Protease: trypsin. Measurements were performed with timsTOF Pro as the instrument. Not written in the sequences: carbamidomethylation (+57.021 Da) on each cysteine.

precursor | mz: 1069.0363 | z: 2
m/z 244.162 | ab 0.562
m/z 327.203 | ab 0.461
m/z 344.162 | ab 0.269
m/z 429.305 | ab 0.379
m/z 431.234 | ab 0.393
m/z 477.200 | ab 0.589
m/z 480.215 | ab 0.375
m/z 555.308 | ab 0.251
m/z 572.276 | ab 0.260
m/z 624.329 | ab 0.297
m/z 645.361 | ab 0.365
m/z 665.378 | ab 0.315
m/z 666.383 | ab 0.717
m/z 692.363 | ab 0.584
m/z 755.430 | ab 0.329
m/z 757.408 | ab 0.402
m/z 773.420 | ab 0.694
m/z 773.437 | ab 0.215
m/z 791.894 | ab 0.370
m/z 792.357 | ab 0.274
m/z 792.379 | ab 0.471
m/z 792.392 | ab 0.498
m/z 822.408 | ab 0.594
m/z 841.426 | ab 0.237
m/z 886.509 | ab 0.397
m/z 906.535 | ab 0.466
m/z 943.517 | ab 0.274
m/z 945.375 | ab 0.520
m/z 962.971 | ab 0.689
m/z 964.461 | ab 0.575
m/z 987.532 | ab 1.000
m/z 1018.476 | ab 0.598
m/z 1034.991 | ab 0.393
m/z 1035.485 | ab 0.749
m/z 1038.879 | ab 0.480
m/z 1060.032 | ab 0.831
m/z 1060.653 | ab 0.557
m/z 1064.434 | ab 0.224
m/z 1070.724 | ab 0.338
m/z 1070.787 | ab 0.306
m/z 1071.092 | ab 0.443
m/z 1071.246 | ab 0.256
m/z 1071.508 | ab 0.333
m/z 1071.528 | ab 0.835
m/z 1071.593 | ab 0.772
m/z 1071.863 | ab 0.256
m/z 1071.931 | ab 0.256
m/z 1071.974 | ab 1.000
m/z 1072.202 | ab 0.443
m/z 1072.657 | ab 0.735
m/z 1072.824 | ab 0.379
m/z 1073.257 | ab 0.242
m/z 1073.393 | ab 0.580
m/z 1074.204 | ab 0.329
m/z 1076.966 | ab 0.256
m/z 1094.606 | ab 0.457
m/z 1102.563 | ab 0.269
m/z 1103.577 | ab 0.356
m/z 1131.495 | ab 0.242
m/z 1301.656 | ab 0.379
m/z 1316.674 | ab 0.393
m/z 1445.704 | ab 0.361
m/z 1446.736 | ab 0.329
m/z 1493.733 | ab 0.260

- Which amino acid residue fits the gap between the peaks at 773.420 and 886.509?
  The gap amounts to 113.089; the matching residue is leucine or isoleucine (L/I) at residue mass 113.084.

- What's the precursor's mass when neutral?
  Evaluating 2 × (m/z − 1.00728) gives 2136.058 Da.

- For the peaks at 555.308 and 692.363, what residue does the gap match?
  Peak-to-peak difference 137.055; matches histidine (H), residue mass 137.059.

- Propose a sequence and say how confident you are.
  LVNEVHEVDDTIQTLQQR - 99%

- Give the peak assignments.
    1060.032 p-18^2
  1035.485 b9
  773.420 y6
  962.971 y16^2
  1018.476 b9-17
  692.363 b6
  792.392 y13^2+i
  327.203 b3
  886.509 y7
  431.234 y3
  1316.674 y11
  480.215 int(NEVH)
  791.894 y13^2
  645.361 y5
  1445.704 y12
  755.430 y6-18
  1102.563 y9
  555.308 b5
  841.426 y14^2

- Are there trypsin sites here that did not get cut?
  None were missed.